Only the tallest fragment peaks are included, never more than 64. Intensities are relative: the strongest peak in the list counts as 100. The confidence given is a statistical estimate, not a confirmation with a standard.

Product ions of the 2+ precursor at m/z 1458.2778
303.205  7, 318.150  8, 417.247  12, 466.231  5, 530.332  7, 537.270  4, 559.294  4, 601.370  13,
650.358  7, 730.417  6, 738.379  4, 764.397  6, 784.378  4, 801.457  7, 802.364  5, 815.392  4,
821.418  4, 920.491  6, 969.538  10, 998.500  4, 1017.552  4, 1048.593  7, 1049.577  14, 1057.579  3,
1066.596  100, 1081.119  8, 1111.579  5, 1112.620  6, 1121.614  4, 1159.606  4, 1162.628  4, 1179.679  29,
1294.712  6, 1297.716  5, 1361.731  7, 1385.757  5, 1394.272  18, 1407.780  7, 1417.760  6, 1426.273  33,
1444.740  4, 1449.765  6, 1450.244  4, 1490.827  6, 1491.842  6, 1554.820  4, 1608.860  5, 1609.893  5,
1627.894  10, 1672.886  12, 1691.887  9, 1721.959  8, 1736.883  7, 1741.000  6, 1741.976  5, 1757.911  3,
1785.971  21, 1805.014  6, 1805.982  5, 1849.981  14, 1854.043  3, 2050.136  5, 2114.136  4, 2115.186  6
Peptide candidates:
  GIM(ox)LGADQPVILHM(ox)LDIPPAAEALNGVK (prob. 99%)
Mods: oxidation on M3 and oxidation on M14 | Theoretical neutral mass: 2914.5296 Da | Share of listed intensity explained: 73% | Cleavages seen: 19 of 27 | Neutral mass: 2914.541 Da | Order taken from the database: G1-M3, L4-A6, P9-V10, P19-A20, G26-K28
Identified fragments: y11 (1066.596), parent-CH4SO²⁺ (1426.273), y12 (1179.679), b17-CH4SO (1785.971), b17 (1849.981), y11-NH3 (1049.577), y6 (601.370), y4 (417.247), b16-CH4SO (1672.886), y16-CH4SO (1627.894), y10 (969.538), y16 (1691.887), b3 (318.150), y14 (1407.780), y3 (303.205), b13 (1361.731), y11-H2O (1048.593), b16 (1736.883), y5 (530.332), y8 (801.457), y13 (1294.712), y7 (730.417), y21-H2O²⁺ (1112.620), parent-NH3²⁺ (1449.765), y15-CH4SO M+1 (1491.842), y15-CH4SO (1490.827), b11 (1111.579), internal PPAAE (466.231), y15 (1554.820), internal PPAAEA (537.270), b6 (559.294), b8-CH4SO (738.379), y21²⁺ (1121.614), b8-H2O (784.378), b10 (998.500), y20²⁺ (1057.579)

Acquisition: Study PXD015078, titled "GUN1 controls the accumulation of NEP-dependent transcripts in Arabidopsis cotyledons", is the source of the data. Source organism: Arabidopsis thaliana. Sample conditions: strain: Col-0; genotype: wild type; material: seedlings (cotyledons); treatment: lincomycin; time: 6 days after sowing; extract: soluble protein fraction. The protein sample was treated with trypsin for digestion. Spectra were acquired on Q Exactive.